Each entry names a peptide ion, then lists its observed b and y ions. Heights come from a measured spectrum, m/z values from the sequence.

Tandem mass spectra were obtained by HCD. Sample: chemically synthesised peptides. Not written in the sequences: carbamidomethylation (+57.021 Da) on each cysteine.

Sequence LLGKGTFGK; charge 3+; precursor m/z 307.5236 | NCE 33
mass=509.27, relInt=100.00, assignment=y5; mass=204.13, relInt=77.00, assignment=y2; mass=351.20, relInt=56.01, assignment=y3
mass=694.39, relInt=39.99, assignment=y7; mass=147.11, relInt=37.99, assignment=y1; mass=452.25, relInt=16.00, assignment=y4
mass=347.70, relInt=15.00, assignment=y7++; mass=637.37, relInt=10.00, assignment=y6; mass=319.19, relInt=8.00, assignment=y6++
mass=227.18, relInt=2.00, assignment=b2; mass=404.24, relInt=2.00, assignment=y8++

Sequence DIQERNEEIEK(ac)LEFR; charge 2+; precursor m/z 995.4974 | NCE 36
mass=937.98, relInt=100.00, assignment=y14++; mass=322.19, relInt=79.98, assignment=y2; mass=1256.58, relInt=40.99, assignment=b10
mass=175.12, relInt=31.01, assignment=y1; mass=976.55, relInt=30.00, assignment=y7; mass=1348.67, relInt=30.00, assignment=y10
mass=734.42, relInt=29.00, assignment=y5; mass=1014.45, relInt=26.00, assignment=b8; mass=752.89, relInt=24.00, assignment=y11++
mass=1105.59, relInt=21.00, assignment=y8; mass=1668.81, relInt=16.00, assignment=b13; mass=1127.53, relInt=10.00, assignment=b9
mass=229.12, relInt=9.00, assignment=b2; mass=451.23, relInt=8.00, assignment=y3; mass=863.46, relInt=8.00, assignment=y6
mass=885.41, relInt=8.00, assignment=b7; mass=564.31, relInt=6.00, assignment=y4; mass=817.41, relInt=6.00, assignment=y12++

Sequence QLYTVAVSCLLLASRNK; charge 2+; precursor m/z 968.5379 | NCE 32
mass=1161.64, relInt=100.00, assignment=y10; mass=1331.75, relInt=95.36, assignment=y12; mass=1260.71, relInt=53.47, assignment=y11
mass=575.33, relInt=46.51, assignment=y5; mass=242.15, relInt=44.19, assignment=b2; mass=688.41, relInt=37.21, assignment=y6
mass=405.21, relInt=34.89, assignment=b3; mass=504.29, relInt=27.91, assignment=y4; mass=1430.81, relInt=25.59, assignment=y13
mass=1074.61, relInt=20.94, assignment=y9; mass=506.26, relInt=18.60, assignment=b4; mass=847.97, relInt=18.60, assignment=y15++
mass=801.49, relInt=16.28, assignment=y7; mass=914.58, relInt=16.28, assignment=y8; mass=1248.67, relInt=16.28, assignment=b11
mass=147.11, relInt=11.63, assignment=y1; mass=676.37, relInt=9.30, assignment=b6; mass=261.16, relInt=4.65, assignment=y2
mass=605.33, relInt=4.65, assignment=b5; mass=666.38, relInt=4.65, assignment=y12++; mass=766.43, relInt=4.65, assignment=y14++

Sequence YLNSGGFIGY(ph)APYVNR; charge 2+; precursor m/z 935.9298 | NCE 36
mass=1019.43, relInt=100.00, assignment=y8; mass=648.35, relInt=54.98, assignment=y5; mass=1132.52, relInt=45.00, assignment=y9
mass=719.38, relInt=31.01, assignment=y6; mass=277.15, relInt=21.00, assignment=b2; mass=289.16, relInt=21.00, assignment=y2
mass=175.12, relInt=20.00, assignment=y1; mass=388.23, relInt=18.99, assignment=y3; mass=1393.63, relInt=15.00, assignment=y12
mass=1279.59, relInt=14.00, assignment=y10; mass=1336.61, relInt=14.00, assignment=y11; mass=962.41, relInt=13.00, assignment=y7
mass=1480.66, relInt=10.00, assignment=y13; mass=391.20, relInt=8.00, assignment=b3; mass=551.29, relInt=5.00, assignment=y4
mass=739.34, relInt=1.00, assignment=b7; mass=1594.70, relInt=1.00, assignment=y14

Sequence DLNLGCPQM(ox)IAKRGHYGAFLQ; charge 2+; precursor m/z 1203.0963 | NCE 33
mass=343.16, relInt=100.00, assignment=b3; mass=229.12, relInt=33.74, assignment=b2; mass=513.27, relInt=26.51, assignment=b5
mass=1048.53, relInt=26.51, assignment=y9; mass=999.99, relInt=24.10, assignment=b18++; mass=456.25, relInt=22.89, assignment=b4
mass=1247.66, relInt=19.27, assignment=y11; mass=1176.63, relInt=16.87, assignment=y10; mass=147.08, relInt=15.66, assignment=y1
mass=673.30, relInt=15.66, assignment=b6; mass=866.95, relInt=14.45, assignment=y15++; mass=1130.06, relInt=12.05, assignment=b20++
mass=975.48, relInt=10.85, assignment=y17++; mass=892.43, relInt=9.64, assignment=y8; mass=260.16, relInt=8.44, assignment=y2
mass=1089.04, relInt=8.44, assignment=y19++; mass=698.35, relInt=7.23, assignment=y6; mass=946.97, relInt=7.23, assignment=y16++
mass=935.96, relInt=6.02, assignment=b16++

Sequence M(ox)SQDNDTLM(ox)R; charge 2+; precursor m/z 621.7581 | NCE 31
mass=880.38, relInt=100.00, assignment=y7; mass=765.36, relInt=54.00, assignment=y6; mass=235.07, relInt=52.98, assignment=b2
mass=536.29, relInt=52.98, assignment=y4; mass=1008.44, relInt=50.00, assignment=y8; mass=322.15, relInt=37.99, assignment=y2
mass=651.31, relInt=37.01, assignment=y5; mass=175.12, relInt=36.01, assignment=y1; mass=363.13, relInt=36.01, assignment=b3
mass=1095.47, relInt=33.01, assignment=y9; mass=435.24, relInt=30.00, assignment=y3; mass=478.16, relInt=11.00, assignment=b4
mass=504.72, relInt=11.00, assignment=y8++; mass=548.24, relInt=5.00, assignment=y9++; mass=707.23, relInt=5.00, assignment=b6
mass=592.20, relInt=3.00, assignment=b5; mass=921.36, relInt=2.00, assignment=b8; mass=383.18, relInt=1.00, assignment=y6++

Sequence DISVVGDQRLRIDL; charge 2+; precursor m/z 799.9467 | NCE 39
mass=229.12, relInt=100.00, assignment=b2; mass=457.28, relInt=86.72, assignment=y7++; mass=316.15, relInt=75.49, assignment=b3
mass=685.89, relInt=57.13, assignment=y12++; mass=629.40, relInt=48.97, assignment=y5; mass=734.40, relInt=48.97, assignment=b13++
mass=742.43, relInt=34.69, assignment=y13++; mass=516.31, relInt=31.64, assignment=y4; mass=676.89, relInt=31.64, assignment=b12++
mass=620.34, relInt=26.54, assignment=b11++; mass=132.10, relInt=25.51, assignment=y1; mass=415.22, relInt=15.31, assignment=b4
mass=247.13, relInt=12.24, assignment=y2; mass=542.29, relInt=11.22, assignment=b10++

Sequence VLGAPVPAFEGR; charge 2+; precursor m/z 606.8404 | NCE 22
mass=872.46, relInt=100.00, assignment=y8; mass=341.22, relInt=54.98, assignment=b4; mass=270.18, relInt=29.00, assignment=b3
mass=1000.52, relInt=29.00, assignment=y10; mass=213.16, relInt=25.00, assignment=b2; mass=676.34, relInt=25.00, assignment=y6
mass=436.73, relInt=22.00, assignment=y8++; mass=537.34, relInt=9.00, assignment=b6; mass=557.31, relInt=7.00, assignment=y11++
mass=500.76, relInt=5.00, assignment=y10++; mass=338.67, relInt=4.00, assignment=y6++; mass=472.25, relInt=4.00, assignment=y9++
mass=438.27, relInt=2.00, assignment=b5; mass=775.41, relInt=2.00, assignment=y7; mass=943.50, relInt=2.00, assignment=y9
mass=232.14, relInt=1.00, assignment=y2

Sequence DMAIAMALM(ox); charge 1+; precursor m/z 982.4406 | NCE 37
mass=318.11, relInt=100.00, assignment=b3; mass=247.07, relInt=58.01, assignment=b2; mass=166.05, relInt=39.99, assignment=y1
mass=279.14, relInt=25.00, assignment=y2; mass=431.20, relInt=24.00, assignment=b4; mass=502.23, relInt=18.01, assignment=b5
mass=350.17, relInt=3.00, assignment=y3; mass=481.21, relInt=2.00, assignment=y4; mass=633.27, relInt=2.00, assignment=b6

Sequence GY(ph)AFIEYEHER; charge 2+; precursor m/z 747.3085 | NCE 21
mass=862.37, relInt=100.00, assignment=y6; mass=733.33, relInt=54.00, assignment=y5; mass=519.16, relInt=50.98, assignment=b4
mass=975.45, relInt=49.00, assignment=y7; mass=632.25, relInt=41.99, assignment=b5; mass=372.10, relInt=38.99, assignment=b3
mass=597.28, relInt=34.01, assignment=y9++; mass=1122.52, relInt=26.00, assignment=y8; mass=570.26, relInt=25.00, assignment=y4
mass=761.29, relInt=23.00, assignment=b6; mass=441.22, relInt=17.00, assignment=y3; mass=304.16, relInt=15.00, assignment=y2
mass=301.06, relInt=13.00, assignment=b2; mass=561.76, relInt=12.00, assignment=y8++; mass=924.35, relInt=12.00, assignment=b7
mass=175.12, relInt=11.00, assignment=y1; mass=1319.50, relInt=11.00, assignment=b10; mass=1190.46, relInt=10.00, assignment=b9
mass=1053.40, relInt=9.00, assignment=b8; mass=718.80, relInt=5.00, assignment=y10++

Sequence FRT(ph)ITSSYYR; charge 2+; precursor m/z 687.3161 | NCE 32
mass=889.44, relInt=100.00, assignment=y7; mass=776.36, relInt=83.01, assignment=y6; mass=175.12, relInt=77.98, assignment=y1
mass=304.18, relInt=52.98, assignment=b2; mass=675.31, relInt=38.99, assignment=y5; mass=485.19, relInt=32.01, assignment=b3
mass=588.28, relInt=15.00, assignment=y4; mass=338.18, relInt=12.00, assignment=y2; mass=1036.45, relInt=9.00, assignment=b8
mass=613.78, relInt=7.00, assignment=y9++; mass=786.35, relInt=6.00, assignment=b6; mass=1199.51, relInt=6.00, assignment=b9
mass=1070.46, relInt=5.00, assignment=y8; mass=873.39, relInt=4.00, assignment=b7; mass=598.27, relInt=3.00, assignment=b4
mass=699.32, relInt=3.00, assignment=b5

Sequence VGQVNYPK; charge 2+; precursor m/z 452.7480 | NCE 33
mass=805.42, relInt=100.00, assignment=y7; mass=244.17, relInt=91.02, assignment=y2; mass=620.34, relInt=38.99, assignment=y5
mass=521.27, relInt=29.00, assignment=y4; mass=407.23, relInt=25.00, assignment=y3; mass=285.16, relInt=22.00, assignment=b3
mass=157.10, relInt=18.01, assignment=b2; mass=748.40, relInt=16.00, assignment=y6; mass=147.11, relInt=15.00, assignment=y1